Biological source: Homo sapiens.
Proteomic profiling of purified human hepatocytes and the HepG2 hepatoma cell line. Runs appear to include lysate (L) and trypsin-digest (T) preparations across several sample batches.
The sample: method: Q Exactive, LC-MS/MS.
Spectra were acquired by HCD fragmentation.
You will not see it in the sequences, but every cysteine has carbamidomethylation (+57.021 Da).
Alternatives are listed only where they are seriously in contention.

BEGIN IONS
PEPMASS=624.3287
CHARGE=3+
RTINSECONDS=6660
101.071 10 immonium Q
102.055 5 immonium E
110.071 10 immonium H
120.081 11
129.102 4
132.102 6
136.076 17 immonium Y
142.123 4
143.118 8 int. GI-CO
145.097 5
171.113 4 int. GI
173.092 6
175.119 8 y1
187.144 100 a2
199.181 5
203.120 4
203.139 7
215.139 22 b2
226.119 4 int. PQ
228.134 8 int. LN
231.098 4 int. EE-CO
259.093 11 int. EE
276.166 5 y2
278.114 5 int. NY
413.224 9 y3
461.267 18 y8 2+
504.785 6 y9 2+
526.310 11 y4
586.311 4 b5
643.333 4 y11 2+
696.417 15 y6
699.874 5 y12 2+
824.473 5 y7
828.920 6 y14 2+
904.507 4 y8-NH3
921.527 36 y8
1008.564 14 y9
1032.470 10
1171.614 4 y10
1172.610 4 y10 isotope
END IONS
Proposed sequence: TIEELNYSPQGILHTR
Confidence in the match: secure
Lower-ranked matches: -
Mass error: +3.1 ppm | Explained intensity: 86% | Bond coverage: 12 of 15 | Residues the ladder does not order: T1-I2, G11-I12